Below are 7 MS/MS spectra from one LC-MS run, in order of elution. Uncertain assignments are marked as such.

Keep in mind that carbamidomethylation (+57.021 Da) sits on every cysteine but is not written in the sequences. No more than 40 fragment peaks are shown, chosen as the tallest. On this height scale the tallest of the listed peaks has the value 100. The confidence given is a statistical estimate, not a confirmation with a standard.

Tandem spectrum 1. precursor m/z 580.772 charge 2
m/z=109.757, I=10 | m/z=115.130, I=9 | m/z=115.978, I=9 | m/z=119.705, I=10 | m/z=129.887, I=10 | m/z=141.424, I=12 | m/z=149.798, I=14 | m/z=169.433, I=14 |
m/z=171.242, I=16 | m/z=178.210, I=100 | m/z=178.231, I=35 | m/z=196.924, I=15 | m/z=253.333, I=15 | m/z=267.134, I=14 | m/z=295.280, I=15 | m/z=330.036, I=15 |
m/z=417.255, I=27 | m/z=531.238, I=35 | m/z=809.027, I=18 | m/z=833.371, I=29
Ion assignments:
417.255: y2
833.371: y6
531.238: y8 2+
Matches: {"VPMEDGDK[+114.0429]R": "90%"}
Backbone bonds with an ion: 3 of 8 | Protein match: Bone marrow stromal antigen 2 (BST2, Q10589)

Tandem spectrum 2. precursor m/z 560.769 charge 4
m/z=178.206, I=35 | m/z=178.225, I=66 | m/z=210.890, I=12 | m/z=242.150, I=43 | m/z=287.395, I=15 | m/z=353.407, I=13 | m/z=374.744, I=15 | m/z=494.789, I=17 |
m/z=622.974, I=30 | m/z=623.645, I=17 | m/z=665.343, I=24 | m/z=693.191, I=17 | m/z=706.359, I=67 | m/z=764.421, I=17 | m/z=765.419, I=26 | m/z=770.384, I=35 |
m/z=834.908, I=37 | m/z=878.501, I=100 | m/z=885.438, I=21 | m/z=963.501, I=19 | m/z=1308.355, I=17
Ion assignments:
706.359: y11 2+
770.384: y12 2+
834.908: y13 2+
885.438: y14 2+
622.974: y15 3+
Matches: {"GQMGPTEQGPYAK[+114.0429]TYEGRR": "90%"}
Backbone bonds with an ion: 5 of 18 | Protein match: Chloride channel CLIC-like protein 1 (CLCC1, Q96S66)

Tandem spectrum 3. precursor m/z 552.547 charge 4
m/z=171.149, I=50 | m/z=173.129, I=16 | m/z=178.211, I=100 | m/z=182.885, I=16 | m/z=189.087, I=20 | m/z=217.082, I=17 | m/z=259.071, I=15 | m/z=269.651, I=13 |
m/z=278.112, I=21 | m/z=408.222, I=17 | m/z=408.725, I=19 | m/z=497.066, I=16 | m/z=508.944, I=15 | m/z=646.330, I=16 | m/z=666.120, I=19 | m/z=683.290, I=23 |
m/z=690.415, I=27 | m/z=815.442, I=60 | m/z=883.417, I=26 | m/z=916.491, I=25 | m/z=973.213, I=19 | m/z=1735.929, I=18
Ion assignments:
815.442: y6
408.222: y6 2+
916.491: y7
171.149: a2
Matches: {"VVSISSEHLEPITPTK[+114.0429]NNK": "55%", "VVSISSEHLEPITPTKNNK[+114.0429]": "5%", "none of these": "40%"}

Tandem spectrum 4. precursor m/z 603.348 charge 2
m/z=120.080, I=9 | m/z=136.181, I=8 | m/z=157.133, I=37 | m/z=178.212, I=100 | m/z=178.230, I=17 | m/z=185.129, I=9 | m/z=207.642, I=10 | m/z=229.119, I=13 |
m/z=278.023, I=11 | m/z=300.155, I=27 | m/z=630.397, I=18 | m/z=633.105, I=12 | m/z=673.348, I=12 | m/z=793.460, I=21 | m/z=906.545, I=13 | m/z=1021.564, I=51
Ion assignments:
630.397: y4
793.460: y5
906.545: y6
1021.564: y7
185.129: b2
300.155: b3
157.133: a2
229.119: internal ID
Matches: {"AIDLYK[+114.0429]QLK": "80%", "AIDLYKQLK[+114.0429]": "20%"}
Protein match: Inhibitor of nuclear factor kappa-B kinase subunit alpha (CHUK, O15111)

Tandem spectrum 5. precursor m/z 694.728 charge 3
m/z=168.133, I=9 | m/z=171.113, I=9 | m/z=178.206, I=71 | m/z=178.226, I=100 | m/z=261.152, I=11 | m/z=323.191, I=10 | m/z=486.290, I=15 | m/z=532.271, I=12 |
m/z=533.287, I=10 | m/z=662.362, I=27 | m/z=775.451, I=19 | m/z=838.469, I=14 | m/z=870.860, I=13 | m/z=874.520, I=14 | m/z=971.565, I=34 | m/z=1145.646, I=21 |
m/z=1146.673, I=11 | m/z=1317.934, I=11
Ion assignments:
662.362: y6
775.451: y7
874.520: y8
971.565: y9
486.290: y9 2+
1145.646: y11
838.469: b8
Matches: {"K[+114.0429]GLPLGSAVSSPVLFSPVGR": "90%"}
Backbone bonds with an ion: 6 of 19 | Protein match: Nuclear pore complex protein Nup133 (NUP133, Q8WUM0)

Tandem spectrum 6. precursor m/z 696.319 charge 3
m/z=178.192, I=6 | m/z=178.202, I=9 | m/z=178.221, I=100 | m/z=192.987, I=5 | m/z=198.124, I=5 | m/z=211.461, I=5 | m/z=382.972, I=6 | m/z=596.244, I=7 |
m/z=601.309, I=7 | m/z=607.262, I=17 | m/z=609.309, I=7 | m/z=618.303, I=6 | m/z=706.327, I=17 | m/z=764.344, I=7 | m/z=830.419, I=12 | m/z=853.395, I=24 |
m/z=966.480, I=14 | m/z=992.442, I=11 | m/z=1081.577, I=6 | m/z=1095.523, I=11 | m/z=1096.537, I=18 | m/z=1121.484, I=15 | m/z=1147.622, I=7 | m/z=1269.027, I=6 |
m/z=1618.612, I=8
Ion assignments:
607.262: y5
706.327: y6
853.395: y7
966.480: y8
1095.523: y9
764.344: b5
992.442: b7
1121.484: b8
Matches: {"K[+114.0429]FMQDPMEIFVDDETK": "90%"}
Backbone bonds with an ion: 6 of 15 | Protein match: Spliceosome RNA helicase DDX39B (DDX39B, Q13838)

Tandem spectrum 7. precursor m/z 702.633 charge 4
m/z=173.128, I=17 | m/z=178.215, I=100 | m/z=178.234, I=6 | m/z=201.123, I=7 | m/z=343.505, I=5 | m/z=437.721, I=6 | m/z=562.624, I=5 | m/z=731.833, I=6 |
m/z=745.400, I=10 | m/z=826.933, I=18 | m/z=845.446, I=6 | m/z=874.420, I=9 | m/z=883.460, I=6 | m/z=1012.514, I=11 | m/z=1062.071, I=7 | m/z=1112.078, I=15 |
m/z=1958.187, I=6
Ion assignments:
745.400: y11 2+
826.933: y12 2+
883.460: y13 2+
1112.078: y17 2+
201.123: b2
845.446: b21 3+
173.128: a2
Matches: {"SILGTLTVEQIYQDRDQFAK[+114.0429]LVR": "90%"}
Backbone bonds with an ion: 6 of 22 | Protein match: Flotillin-2 (FLOT2, Q14254)

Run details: Species of origin: Homo sapiens. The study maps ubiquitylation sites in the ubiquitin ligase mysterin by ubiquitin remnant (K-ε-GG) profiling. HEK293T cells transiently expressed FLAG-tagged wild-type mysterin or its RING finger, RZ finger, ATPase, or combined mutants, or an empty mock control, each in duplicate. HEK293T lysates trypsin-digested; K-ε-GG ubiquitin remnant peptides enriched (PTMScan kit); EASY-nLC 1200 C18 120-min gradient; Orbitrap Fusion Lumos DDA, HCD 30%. Enzyme: trypsin. The measurements used Orbitrap Fusion Lumos as the mass spectrometer and HCD for fragmentation.